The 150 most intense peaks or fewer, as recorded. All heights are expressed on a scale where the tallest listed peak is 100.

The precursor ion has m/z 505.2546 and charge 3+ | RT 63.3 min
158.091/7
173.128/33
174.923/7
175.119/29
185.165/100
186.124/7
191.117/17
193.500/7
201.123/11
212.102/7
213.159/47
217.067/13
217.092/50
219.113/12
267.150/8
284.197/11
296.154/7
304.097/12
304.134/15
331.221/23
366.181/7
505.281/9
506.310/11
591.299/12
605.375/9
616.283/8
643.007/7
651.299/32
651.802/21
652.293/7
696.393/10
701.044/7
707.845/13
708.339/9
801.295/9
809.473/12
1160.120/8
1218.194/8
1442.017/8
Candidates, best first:
1. VLAFFETDMERR, very strong, 99%
Modifications: none
Chemical formula: C67H104N18O20S
Calculated mass: 1512.7395 Da
Mass error: +1.6 ppm
Measured neutral mass: 1512.742 Da
Identified fragments:
a2 185.165
b2 213.159
y10(2+) 651.299
y1 175.119
y2 331.221
y10(2+) isotope 651.802
internal-AF-CO 191.117
y11(2+) 707.845
y4 591.299
internal-AF 219.113
b3 284.197
y4(2+) 296.154
internal-AFF 366.181
y1-NH3 158.091

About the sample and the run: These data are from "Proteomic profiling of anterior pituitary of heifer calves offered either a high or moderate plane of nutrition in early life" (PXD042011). Sampled organism(s): Bos taurus. Protease for the digest: trypsin. The spectra come from Q Exactive HF, and fragmentation was by HCD.